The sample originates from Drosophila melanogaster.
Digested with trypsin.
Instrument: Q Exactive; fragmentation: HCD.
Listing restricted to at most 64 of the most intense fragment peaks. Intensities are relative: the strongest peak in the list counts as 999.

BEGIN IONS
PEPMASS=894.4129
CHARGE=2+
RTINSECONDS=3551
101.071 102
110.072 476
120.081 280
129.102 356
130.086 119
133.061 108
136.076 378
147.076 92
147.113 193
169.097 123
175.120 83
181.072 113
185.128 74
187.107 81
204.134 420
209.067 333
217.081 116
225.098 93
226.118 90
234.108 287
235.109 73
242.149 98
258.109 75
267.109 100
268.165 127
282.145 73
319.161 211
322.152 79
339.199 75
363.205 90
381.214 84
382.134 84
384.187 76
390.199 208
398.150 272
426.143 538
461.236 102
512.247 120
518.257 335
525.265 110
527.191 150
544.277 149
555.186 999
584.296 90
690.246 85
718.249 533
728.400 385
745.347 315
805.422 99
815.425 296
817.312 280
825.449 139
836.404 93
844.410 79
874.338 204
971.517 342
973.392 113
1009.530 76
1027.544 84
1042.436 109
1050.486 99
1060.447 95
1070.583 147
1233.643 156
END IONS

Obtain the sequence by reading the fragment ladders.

The precursor appears at m/z 894.4129 with charge 2+; its neutral mass is 1786.811 Da.

With water plus a proton (19.018) as the starting point, the y ladder from the C-terminus reads:
y1 147.113: +128.095 = K
y2 204.134: +57.021 = G
y3 319.161: +115.027 = D
y4 390.199: +71.038 = A
y5 461.236: +71.037 = A
y6 518.257: +57.021 = G
y8 728.400: +210.143 = tentatively L/I + P, order unknown
y9 815.425: +87.025 = S
y? 971.517: +156.092 = tentatively R, or G + V, order unknown
y? 1070.583: +99.066 = V
y? 1233.643: +163.060 = Y
MH+ exceeds the last y ion by 554.18, corresponding to an open gap

We read the b series from the N-terminus, starting from a proton (1.007):
b? 426.143: +425.136 = an open gap
b? 555.186: +129.043 = E
b? 718.249: +163.063 = Y
b? 817.312: +99.063 = V
b? 874.338: +57.026 = G
b? 1060.447: +186.109 = tentatively S + V, order unknown

b 874.338 plus y 815.425 differs from the neutral mass plus two protons by 99.06 = V

Combined: [425.136 Da]EYVGVS[210.143 Da]GAADGK. These steps give only the mass of each gap.

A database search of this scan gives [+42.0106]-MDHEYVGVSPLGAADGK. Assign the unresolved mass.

425.136: [+42.0106]-MDH, 425.137 by calculation
210.143: PL, 210.137 by calculation
Whole peptide: calculated 1786.820 Da, measured 1786.811.

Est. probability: 0.99
Peak annotations: 110.07 = imm(H) | 129.10 = y1-H2O | 130.09 = y1-NH3 | 136.08 = imm(Y) | 147.11 = y1 | 187.11 = y2-NH3 | 204.13 = y2 | 242.15 = LGA internal | 258.11 = AAD internal | 267.11 = HE internal | 268.17 = PLG internal | 319.16 = y3 | 382.13 = DHE internal | 390.20 = y4 | 398.15 = a3 | 426.14 = b3 | 461.24 = y5 | 518.26 = y6 | 525.27 = PLGAAD internal | 527.19 = a4 | 555.19 = b4 | 718.25 = b5 | 728.40 = y8 | 815.43 = y9 | 817.31 = b6 | 874.34 = b7 | 971.52 = y11 | 1042.44 = b9-H2O | 1060.45 = b9 | 1070.58 = y12 | 1233.64 = y13